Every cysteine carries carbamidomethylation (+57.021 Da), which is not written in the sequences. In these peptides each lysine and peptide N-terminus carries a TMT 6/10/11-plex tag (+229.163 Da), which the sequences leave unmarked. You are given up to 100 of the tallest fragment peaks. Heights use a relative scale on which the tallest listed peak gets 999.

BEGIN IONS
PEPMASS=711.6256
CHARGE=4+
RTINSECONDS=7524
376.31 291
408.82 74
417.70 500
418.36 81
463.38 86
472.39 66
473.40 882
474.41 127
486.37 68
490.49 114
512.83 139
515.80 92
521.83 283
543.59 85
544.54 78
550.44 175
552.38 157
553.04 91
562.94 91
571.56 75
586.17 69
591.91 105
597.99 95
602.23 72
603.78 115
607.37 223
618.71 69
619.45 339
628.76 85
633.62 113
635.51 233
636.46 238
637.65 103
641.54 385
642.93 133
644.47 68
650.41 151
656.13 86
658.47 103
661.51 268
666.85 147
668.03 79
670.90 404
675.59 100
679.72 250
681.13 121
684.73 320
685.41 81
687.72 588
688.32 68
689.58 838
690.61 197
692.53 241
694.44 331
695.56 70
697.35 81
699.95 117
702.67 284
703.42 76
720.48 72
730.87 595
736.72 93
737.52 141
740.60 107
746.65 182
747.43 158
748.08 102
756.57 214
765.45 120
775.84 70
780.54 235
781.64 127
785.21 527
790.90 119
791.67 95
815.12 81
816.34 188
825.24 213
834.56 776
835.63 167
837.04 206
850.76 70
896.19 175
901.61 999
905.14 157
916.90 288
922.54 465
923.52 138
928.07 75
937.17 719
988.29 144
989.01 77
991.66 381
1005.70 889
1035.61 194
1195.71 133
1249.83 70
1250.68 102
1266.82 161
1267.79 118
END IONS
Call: YVDSIDICHQVLEAHPTYPK, firm, 99%
PTMs: only the fixed ones; Monoisotopic mass: 2842.4729 Da; Precursor error: +0.1 ppm; Organism: Homo sapiens; Order taken from the database: Y1-D3, I5-D6
Marked peaks:
901.61	b13(2+)
1005.70	b15(2+)
473.40	y2
834.56	y5
937.17	b14(2+)
730.87	b10(2+)
922.54	b6
670.90	b15(3+)
641.54	y14(3+)
619.45	y3-17
694.44	b4
376.31	y1
692.53	y10(2+)
636.46	y3
780.54	b11(2+)
607.37	b3
756.57	y11(2+)
825.24	y12(2+)
837.04	b12(2+)
1035.61	b7
835.63	y5 isotope
905.14	y13(2+)
666.85	b9(2+)
737.52	y4
923.52	b6 isotope
642.93	y9(2+)
1195.71	b8
474.41	y2 isotope
637.65	y3 isotope
928.07	b14-18(2+)
720.48	y4-17
695.56	b4 isotope
486.37	y6(2+)

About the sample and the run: In terms of species, the sample is from Homo sapiens. Sample conditions: run type: fraction series; strain: Jurkat; material: cells; health: T-cell acute lymphoblastic leukemia cell line; time: 4 hours; tmt channels: vehicle (DMSO) x3, ALV1 1 µM, ALV2 1 µM; fraction: 12. The enzyme used for digestion was trypsin. The instrument in this experiment was Orbitrap Fusion Lumos; ions were fragmented by CID. Fragment masses are of low resolution, good to about 0.5 m/z.